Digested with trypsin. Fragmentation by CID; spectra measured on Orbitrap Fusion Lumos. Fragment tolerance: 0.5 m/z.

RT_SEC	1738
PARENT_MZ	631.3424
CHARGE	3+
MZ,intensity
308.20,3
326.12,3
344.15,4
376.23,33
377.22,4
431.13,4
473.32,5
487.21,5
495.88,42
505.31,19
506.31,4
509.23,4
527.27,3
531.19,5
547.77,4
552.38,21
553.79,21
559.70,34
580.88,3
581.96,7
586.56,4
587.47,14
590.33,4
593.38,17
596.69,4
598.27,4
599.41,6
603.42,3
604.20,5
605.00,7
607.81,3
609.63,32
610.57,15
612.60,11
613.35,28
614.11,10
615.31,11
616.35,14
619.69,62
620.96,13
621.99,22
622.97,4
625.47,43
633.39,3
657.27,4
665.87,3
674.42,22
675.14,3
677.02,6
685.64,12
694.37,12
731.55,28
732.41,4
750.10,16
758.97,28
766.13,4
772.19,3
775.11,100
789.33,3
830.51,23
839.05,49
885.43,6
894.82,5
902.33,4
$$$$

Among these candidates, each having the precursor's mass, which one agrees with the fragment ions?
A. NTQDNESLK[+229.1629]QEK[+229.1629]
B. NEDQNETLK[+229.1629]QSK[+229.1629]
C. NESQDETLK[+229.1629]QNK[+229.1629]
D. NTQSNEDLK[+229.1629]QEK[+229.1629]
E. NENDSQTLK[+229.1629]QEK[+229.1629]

D, sequence NTQSNEDLK[+229.1629]QEK[+229.1629].

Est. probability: 0.99
Interpreted peaks:
mz,ion
326.12,b3-H2O
344.15,b3
376.23,y1
377.22,y1 M+1
431.13,b4
495.88,y4²⁺
505.31,y2
506.31,y2 M+1
552.38,y5²⁺
559.70,y10³⁺
593.38,y11³⁺
609.63,y6²⁺
615.31,y3-H2O
616.35,y3-NH3
625.47,precursor-H2O³⁺
633.39,y3
674.42,y7²⁺ or b6
694.37,b10²⁺
731.55,y8²⁺
750.10,b11-H2O²⁺
758.97,b11²⁺
775.11,y9²⁺
789.33,b7
839.05,y10²⁺
902.33,b8